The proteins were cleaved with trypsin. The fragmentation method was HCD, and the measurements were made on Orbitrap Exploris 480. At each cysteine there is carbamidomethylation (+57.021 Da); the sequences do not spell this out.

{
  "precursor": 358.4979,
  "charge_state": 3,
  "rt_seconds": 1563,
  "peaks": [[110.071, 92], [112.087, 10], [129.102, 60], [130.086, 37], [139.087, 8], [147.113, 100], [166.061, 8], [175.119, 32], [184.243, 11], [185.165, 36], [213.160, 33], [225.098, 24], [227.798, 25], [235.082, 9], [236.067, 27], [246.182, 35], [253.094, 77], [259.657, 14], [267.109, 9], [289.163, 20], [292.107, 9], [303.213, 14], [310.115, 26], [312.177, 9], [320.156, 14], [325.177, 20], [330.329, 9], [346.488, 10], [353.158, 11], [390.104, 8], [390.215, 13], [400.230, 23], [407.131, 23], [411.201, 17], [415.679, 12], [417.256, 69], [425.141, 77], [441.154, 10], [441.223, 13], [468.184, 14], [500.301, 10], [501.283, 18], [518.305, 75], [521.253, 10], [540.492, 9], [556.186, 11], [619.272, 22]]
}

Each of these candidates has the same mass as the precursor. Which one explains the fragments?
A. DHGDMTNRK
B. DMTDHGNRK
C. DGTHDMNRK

Answer: A, DHGDMTNRK. Tally of matched b and y ions: 11 for A, 3 for B and 3 for C.

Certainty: firm
Identified fragments:
y1 147.113
imm. H 110.071
b4 425.141
b2 253.094
y4 518.305
y3 417.256
y1-H2O 129.102
y1-NH3 130.086
b3 310.115
a2 225.098
y3-NH3 400.230
b4-H2O 407.131
y5++ 325.177
y4-NH3 501.283
y7++ 411.201
y8+++ 320.156
y4++ 259.657
y2 303.213
b5 556.186
int(HGDM) 441.154
imm. R-NH3 112.087
b2-H2O 235.082
b3-H2O 292.107